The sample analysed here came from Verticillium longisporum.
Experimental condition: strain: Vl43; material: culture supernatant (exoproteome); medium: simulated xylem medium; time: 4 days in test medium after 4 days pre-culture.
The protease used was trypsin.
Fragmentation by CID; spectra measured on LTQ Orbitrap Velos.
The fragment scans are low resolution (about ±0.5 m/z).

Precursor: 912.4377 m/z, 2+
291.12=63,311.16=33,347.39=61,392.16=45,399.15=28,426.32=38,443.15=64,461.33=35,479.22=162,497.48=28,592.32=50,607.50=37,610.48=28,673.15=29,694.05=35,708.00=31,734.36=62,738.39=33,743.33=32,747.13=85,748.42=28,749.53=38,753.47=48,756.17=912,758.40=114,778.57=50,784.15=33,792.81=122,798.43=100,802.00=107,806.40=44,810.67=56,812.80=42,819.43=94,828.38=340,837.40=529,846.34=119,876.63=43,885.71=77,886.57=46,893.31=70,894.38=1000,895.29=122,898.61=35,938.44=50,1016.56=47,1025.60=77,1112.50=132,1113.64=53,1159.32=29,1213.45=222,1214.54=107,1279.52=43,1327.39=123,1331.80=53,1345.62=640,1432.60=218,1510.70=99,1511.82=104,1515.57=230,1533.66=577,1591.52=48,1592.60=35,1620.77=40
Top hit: DITYSDLTLHSVSTSAN, firm, 99%
PTMs: none; Chemical formula: C77H122N20O31; Measured neutral mass: 1822.861 Da; Specificity: one end was not made by the enzyme
Matched peaks: y3 (291.12), y4 (392.16), y5 (479.22), y10 (1016.56), y15++ (798.43), b12 (1345.62), b13 (1432.60), b14 (1533.66), b15 (1620.77), y11-NH3 (1112.50), b14-H2O (1515.57), b14-H2O++ (758.40), b15-H2O++ (802.00), b16-H2O++ (837.40), y11-NH3 13C (1113.64)